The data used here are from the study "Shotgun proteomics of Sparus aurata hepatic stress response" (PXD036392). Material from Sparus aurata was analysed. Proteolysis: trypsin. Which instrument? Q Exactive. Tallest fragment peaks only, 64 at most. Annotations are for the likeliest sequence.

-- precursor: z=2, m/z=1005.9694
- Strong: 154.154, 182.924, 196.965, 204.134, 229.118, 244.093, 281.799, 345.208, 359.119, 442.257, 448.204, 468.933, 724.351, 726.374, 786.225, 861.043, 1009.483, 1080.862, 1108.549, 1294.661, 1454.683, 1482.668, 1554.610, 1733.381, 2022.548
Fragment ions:
mz,ion
204.134,y2
359.119,internal NED
448.204,y4
724.351,y6
1009.483,y9
1108.549,y10
1294.661,y12
1454.683,y13
Top candidate: VVNEDC(cam)SVVADVYIEDGK (confidence 90%)
Theoretical neutral mass: 2009.9252 Da | Precursor mass error: -0.5 ppm | Protein: Dihydropyrimidinase (DPYS, A0A671VKB0) | Position in protein: 80-97 | Species: Sparus aurata